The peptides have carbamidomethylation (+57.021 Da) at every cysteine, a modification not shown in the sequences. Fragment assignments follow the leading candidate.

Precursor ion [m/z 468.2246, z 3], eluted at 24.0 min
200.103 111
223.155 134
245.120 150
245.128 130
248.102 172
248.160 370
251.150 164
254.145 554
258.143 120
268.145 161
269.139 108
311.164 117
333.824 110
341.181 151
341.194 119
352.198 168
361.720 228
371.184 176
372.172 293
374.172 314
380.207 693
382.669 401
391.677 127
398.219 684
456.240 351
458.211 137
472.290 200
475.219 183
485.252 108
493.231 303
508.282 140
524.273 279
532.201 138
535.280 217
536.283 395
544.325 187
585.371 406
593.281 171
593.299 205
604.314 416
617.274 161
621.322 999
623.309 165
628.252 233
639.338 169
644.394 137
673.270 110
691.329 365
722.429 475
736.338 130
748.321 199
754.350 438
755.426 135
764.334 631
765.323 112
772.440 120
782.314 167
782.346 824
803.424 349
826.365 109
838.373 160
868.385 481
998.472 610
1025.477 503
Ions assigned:
- 248.160: y2
- 524.273: y4
- 621.322: y5
- 311.164: y5^2+
- 868.385: y7
- 251.150: b2
- 398.219: b3
- 535.280: b4
- 268.145: b4^2+
- 782.346: b6
- 391.677: b6^2+
- 380.207: b3-18
- 764.334: b6-18
- 382.669: b6-18^2+
- 223.155: a2
- 754.350: a6
- 374.172: internal PFE
- 475.219: internal PFET
- 485.252: internal LFHS
- 532.201: internal FHSC
Candidates, best first:
1. HLFHSCPFETK (high)
Matched intensity: 43% | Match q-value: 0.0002 | Precursor neutral mass: 1401.652 Da

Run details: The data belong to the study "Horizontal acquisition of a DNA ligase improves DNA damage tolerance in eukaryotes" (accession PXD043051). In terms of species, the sample is from Adineta vaga. Conditions of this sample: material: whole animal soluble protein extract. The digesting enzyme was trypsin. What were the spectra measured on? timsTOF Pro.